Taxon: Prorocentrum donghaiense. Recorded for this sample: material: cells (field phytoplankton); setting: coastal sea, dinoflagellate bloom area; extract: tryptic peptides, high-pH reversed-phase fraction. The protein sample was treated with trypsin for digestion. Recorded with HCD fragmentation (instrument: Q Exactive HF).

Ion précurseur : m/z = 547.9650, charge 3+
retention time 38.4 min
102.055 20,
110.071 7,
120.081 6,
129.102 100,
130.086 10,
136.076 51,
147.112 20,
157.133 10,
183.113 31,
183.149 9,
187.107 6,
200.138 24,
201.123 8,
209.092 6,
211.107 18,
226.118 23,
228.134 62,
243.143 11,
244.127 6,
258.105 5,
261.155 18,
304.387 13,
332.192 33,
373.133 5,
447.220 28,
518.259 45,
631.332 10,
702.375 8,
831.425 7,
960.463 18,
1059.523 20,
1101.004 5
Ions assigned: 147.112 = y1, 261.155 = y2, 332.192 = y3, 447.220 = y4, 518.259 = y5, 631.332 = y6, 702.375 = y7, 831.425 = y8, 960.463 = y9, 1059.523 = y10, 228.134 = b2, 129.102 = y1-H2O, 130.086 = y1-NH3, 243.143 = y2-H2O, 244.127 = y2-NH3, 211.107 = b2-NH3, 200.138 = a2, 258.105 = int ADA, 102.055 = E immonium
Leading candidate: LNLNKVEEALADANK
How sure: 99%
Monoisotopic mass: 1640.8733 Da
Precursor mass error: -0.1 ppm
Intensity explained: 72%
Cleavages seen: 11 of 14
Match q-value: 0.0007
From protein: Peptidylprolyl isomerase (PCOR1329_LOCUS24327, A0ABN9RYS9)
Position in protein: 82-96
Measured neutral mass: 1640.873 Da